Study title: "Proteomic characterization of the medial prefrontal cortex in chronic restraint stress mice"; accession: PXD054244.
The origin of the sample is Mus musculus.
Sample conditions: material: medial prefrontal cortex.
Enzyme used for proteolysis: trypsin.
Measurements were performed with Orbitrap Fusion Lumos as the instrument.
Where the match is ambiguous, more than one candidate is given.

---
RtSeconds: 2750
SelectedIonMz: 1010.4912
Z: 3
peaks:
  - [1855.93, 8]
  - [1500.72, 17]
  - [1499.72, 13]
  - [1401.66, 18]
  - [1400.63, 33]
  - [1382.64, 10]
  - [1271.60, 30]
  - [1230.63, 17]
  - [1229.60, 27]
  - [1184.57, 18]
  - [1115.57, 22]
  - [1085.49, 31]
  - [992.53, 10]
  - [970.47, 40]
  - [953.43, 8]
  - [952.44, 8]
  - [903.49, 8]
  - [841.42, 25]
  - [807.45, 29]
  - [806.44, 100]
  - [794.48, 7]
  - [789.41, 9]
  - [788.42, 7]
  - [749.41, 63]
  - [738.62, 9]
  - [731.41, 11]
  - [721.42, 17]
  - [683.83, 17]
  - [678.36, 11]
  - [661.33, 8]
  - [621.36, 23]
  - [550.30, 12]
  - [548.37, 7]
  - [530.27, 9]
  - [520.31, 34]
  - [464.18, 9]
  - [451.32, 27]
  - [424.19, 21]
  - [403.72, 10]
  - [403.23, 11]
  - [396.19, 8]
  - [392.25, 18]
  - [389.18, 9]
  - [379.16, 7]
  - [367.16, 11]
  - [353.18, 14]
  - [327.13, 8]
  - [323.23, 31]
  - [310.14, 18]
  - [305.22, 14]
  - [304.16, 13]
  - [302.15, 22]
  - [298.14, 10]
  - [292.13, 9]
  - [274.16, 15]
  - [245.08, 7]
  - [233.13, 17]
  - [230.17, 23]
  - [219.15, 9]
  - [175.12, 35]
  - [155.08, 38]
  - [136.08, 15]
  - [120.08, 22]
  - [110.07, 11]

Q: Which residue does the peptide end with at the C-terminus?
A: Arginine [R].

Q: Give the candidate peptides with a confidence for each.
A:
1) (+304.21)-SQTQGPPDNPGFVESVDEYQFVER [99%]

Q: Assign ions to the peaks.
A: 806.44 b5 | 749.41 b4 | 970.47 y7 | 155.08 int. GP | 175.12 y1 | 520.31 b2 | 1400.63 y11 | 1085.49 y8 | 1271.60 y10 | 1229.60 b9 | 841.42 y6 | 621.36 b3 | 302.15 int. PGF | 1115.57 b8 | 120.08 imm F | 424.19 int. PPDN | 1184.57 y9 | 310.14 int. PPD | 392.25 b1 | 721.42 a4 | 1500.72 y12 M+1 | 136.08 imm Y | 305.22 whole tag | 304.16 y2 | 1499.72 y12 | 550.30 y4 | 367.16 int. GPPD | 731.41 b4-18 | 678.36 y5 | 403.23 y3 | 1382.64 y11-18 | 789.41 b5-17 | 292.13 int. YQ | 952.44 y7-18 | 903.49 b6 | 661.33 y5-17 | 953.43 y7-17 | 327.13 int. PDN | 788.42 b5-18 | 245.08 int. DE